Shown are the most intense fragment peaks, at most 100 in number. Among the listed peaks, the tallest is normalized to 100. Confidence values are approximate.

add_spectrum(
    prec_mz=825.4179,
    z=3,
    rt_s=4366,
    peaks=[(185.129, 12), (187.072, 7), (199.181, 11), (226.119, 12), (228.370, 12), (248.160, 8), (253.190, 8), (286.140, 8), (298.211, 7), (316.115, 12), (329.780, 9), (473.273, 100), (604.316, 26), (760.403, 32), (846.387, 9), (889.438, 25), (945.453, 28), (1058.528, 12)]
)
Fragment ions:
248.160	y2 +TK
473.273	y4 +PQ
604.316	y5 +M
760.403	y7 +GV
889.438	y8 +E
846.387	b8
945.453	b9 +V
1058.528	b10 +L
199.181	a2
187.072	int. DA
226.119	int. PQ
286.140	int. VDA
316.115	int. DAE
Assignment: ILGMVDGC(cam)VLLVDAEEGVMPQTK
Posterior probability: 90%
PTMs: carbamidomethylation on C8
Calculated mass: 2473.2267 Da
Matched intensity: 86%
Protein match: Large ribosomal subunit assembly factor BipA (bipA, A0A0H3C6J8)
Taxon: Caulobacter vibrioides
Neutral mass: 2473.232 Da

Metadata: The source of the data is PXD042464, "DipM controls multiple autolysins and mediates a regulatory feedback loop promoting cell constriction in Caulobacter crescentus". The sample originates from Caulobacter vibrioides. The study maps protein interaction partners of the cell-division regulator DipM and its autolysin targets in Caulobacter crescentus by crosslinking co-immunoprecipitation and mass spectrometry. These runs belong to the SdpA-FLAG bait experiment, in which the FLAG-tagged lytic transglycosylase SdpA is compared with an untagged SdpA control strain. Sample conditions: strain: NA1000 derivative; material: cells; extract: anti-FLAG co-immunoprecipitation after formaldehyde crosslinking. Proteins were digested with trypsin. MS2 spectra: HCD, acquired on Q Exactive Plus.